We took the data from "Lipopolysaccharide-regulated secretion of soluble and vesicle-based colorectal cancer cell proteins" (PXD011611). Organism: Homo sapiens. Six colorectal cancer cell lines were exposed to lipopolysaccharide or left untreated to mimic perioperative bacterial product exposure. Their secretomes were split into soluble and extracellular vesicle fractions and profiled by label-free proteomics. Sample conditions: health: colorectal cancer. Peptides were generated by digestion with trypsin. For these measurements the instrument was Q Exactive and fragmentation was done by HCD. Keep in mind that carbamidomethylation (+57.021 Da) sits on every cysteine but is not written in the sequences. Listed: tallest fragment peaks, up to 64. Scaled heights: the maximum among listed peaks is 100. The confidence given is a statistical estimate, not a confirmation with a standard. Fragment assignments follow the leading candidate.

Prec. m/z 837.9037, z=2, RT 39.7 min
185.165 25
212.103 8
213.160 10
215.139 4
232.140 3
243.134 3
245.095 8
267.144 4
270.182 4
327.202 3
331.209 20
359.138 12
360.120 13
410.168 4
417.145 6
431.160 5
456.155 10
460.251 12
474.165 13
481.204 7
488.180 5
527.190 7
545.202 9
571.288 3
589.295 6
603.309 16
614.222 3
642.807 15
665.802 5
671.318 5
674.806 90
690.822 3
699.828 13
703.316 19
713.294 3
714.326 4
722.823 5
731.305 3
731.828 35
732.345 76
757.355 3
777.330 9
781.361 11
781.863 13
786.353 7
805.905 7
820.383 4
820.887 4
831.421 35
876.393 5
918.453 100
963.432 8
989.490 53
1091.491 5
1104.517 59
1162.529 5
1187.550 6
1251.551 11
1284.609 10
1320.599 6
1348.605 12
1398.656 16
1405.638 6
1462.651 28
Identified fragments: 331.21 y3 | 460.25 y4 | 603.31 y5 | 732.35 y6 | 831.42 y7 | 918.45 y8 | 989.49 y9 | 1104.52 y10 | 1251.55 y11 | 1348.61 y12 | 674.81 y12(2+) | 1405.64 y13 | 703.32 y13(2+) | 1462.65 y14 | 731.83 y14(2+) | 781.36 y15(2+) | 213.16 b2 | 270.18 b3 | 327.20 b4 | 571.29 b6 | 757.36 b8 | 1187.55 y11-CH4SO | 1284.61 y12-CH4SO | 642.81 y12-CH4SO(2+) | 665.80 y12-H2O(2+) | 671.32 y13-CH4SO(2+) | 1398.66 y14-CH4SO | 699.83 y14-CH4SO(2+) | 722.82 y14-H2O(2+) | 185.17 a2 | 805.91 parent-CH4SO(2+) | 212.10 int. GGP | 245.10 int. PM(+15.99) | 359.14 int. GGPM(+15.99) | 360.12 int. PM(+15.99)D | 417.15 int. GPM(+15.99)D | 431.16 int. PM(+15.99)DA | 781.86 y15(2+) isotope
Shortlist:
1. LVGGPM(+15.99)DASVEE(+14.02)EGVR - 0.55
2. LVGGPM(+15.99)DASVE(+14.02)EEGVR - 0.30
Source protein: Cystatin-C (CST3, P01034) | Precursor neutral mass: 1673.793 Da